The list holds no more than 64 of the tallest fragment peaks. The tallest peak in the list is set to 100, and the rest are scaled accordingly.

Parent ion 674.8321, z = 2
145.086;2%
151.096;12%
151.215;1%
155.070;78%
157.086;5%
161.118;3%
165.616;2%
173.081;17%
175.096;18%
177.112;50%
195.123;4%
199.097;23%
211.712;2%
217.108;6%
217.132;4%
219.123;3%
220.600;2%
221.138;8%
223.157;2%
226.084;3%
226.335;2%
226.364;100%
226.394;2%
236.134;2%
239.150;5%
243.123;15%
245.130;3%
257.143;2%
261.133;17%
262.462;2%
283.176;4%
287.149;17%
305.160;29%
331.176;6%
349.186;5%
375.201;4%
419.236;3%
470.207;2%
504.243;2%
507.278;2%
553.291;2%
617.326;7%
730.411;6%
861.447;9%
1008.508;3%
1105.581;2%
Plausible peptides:
1) ENPFMLLEAER (90%)
Modified residues: none
Calculated mass: 1347.6493 Da
Precursor error: +0.3 ppm
Intensity explained: 8%
Organism: Homo sapiens
Measured neutral mass: 1347.650 Da
Stretches of unproven order: E1-N2, A9-R11
Peak labels: b2-H2O 226.084 | y3 375.201 | b4-H2O 470.207 | y4 504.243 | y9^2 553.291 | y5 617.326 | y6 730.411 | y7 861.447 | y8 1008.508 | y9 1105.581

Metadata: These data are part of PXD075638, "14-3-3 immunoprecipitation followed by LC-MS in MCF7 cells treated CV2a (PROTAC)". Origin (species): Homo sapiens. The study tests whether a molecular glue-based PROTAC (CV2a), linking a 14-3-3/ERα stabilizer to a VHL ligand, stabilizes the 14-3-3/ERα complex in cells. MCF7 cells were treated with vehicle (DMSO) or 10 µM CV2a for 6 or 24 h, and endogenous 14-3-3 was immunoprecipitated and its interactors were profiled by label-free LC-MS/MS. The sample: strain: MCF7; material: cells; extract: pan-14-3-3 immunoprecipitation. Protein digestion was performed with trypsin. MS instrument: Orbitrap Exploris 480 | fragmentation: HCD.